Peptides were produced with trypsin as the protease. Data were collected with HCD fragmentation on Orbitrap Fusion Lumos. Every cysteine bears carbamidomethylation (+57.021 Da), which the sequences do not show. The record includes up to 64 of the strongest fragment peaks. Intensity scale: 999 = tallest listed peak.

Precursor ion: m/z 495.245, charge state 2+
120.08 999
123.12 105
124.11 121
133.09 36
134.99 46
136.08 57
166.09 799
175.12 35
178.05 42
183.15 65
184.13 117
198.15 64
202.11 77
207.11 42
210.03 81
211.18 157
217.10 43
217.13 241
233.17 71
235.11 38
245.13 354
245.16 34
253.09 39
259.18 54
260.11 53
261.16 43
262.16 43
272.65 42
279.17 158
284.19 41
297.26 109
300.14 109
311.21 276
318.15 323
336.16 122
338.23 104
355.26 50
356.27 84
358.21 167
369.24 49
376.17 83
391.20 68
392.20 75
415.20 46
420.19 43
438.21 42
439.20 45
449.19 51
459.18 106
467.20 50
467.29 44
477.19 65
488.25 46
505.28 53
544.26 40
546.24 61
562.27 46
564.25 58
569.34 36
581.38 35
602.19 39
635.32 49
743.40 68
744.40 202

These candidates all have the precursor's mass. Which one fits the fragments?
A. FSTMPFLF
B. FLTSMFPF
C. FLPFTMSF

Option A. A count of matched b and y ions gives 6 for A, 2 for B and 4 for C.

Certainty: very high
Peak annotations:
166.09 → y1
279.17 → y2
235.11 → b2
336.16 → b3
467.20 → b4
564.25 → b5
261.16 → y2-H2O
505.28 → y4-H2O
217.10 → b2-H2O
318.15 → b3-H2O
449.19 → b4-H2O
546.24 → b5-H2O
207.11 → a2
439.20 → a4
358.21 → internal PFL
376.17 → internal MPF
120.08 → imm(F)